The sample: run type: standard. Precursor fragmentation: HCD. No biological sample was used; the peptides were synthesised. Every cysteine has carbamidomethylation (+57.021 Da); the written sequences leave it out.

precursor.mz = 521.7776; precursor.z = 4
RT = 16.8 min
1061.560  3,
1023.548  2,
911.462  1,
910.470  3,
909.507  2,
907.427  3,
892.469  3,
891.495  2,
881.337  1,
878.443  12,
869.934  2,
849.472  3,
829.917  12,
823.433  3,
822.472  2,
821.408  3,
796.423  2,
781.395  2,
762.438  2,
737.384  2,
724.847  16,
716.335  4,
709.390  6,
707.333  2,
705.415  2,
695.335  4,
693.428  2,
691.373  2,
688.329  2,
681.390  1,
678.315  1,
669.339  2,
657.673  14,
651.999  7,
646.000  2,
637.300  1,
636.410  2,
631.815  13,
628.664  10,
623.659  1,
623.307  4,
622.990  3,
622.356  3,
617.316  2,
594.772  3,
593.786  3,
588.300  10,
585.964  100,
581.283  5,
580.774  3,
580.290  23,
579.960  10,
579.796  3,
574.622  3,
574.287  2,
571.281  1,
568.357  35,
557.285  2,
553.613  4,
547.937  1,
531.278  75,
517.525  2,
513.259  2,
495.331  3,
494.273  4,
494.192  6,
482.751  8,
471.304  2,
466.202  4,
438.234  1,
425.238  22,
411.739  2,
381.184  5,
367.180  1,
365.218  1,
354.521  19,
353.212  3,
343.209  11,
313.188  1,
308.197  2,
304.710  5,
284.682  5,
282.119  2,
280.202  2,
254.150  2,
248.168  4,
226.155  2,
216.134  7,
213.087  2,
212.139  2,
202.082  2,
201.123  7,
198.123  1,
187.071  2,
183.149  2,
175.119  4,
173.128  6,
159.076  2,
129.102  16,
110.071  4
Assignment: ISKPPIGESNPDSGHPKPAR 0.99
Modified residues: none
Elemental formula: C90H146N28O29
Calculated mass: 2083.0811 Da
Explained intensity: 72%
Bonds covered: 18 of 19
Measured neutral mass: 2083.081 Da
Identified fragments: immonium H at 110.07 | internal-GE-CO at 159.08 | a2 at 173.13 | y1 at 175.12 | internal-GE at 187.07 | internal-SK-H2O at 198.12 | b2 at 201.12 | internal-SN at 202.08 | internal-PD at 213.09 | internal-SK at 216.13 | internal-KP at 226.16 | internal-SGH at 282.12 | y5²⁺ at 284.68 | internal-PPI at 308.20 | internal-SKP at 313.19 | y3 at 343.21 | y6²⁺ at 353.21 | y10³⁺ at 354.52 | internal-PPIG at 365.22 | b8²⁺ at 411.74 | y8²⁺ at 425.24 | y4 at 471.30 | y9²⁺ at 482.75 | precursor-NH3⁴⁺ at 517.53 | y10²⁺ at 531.28 | y16³⁺ at 553.61 | y5 at 568.36 | y17³⁺ at 585.96 | y11²⁺ at 588.30 | y12-NH3²⁺ at 623.31 | y18³⁺ at 628.66 | y12²⁺ at 631.82 | b6 at 636.41 | y19³⁺ at 657.67 | b7 at 693.43 | y6 at 705.42 | y14-NH3²⁺ at 716.34 | y14²⁺ at 724.85 | y7 at 762.44 | y15²⁺ at 781.40 | y16-NH3²⁺ at 821.41 | b8 at 822.47 | y16²⁺ at 829.92 | y8 at 849.47 | y17-NH3²⁺ at 869.93 | y17²⁺ at 878.44 | b9-H2O at 891.50 | b9 at 909.51 | b18-NH3²⁺ at 911.46 | b10 at 1023.55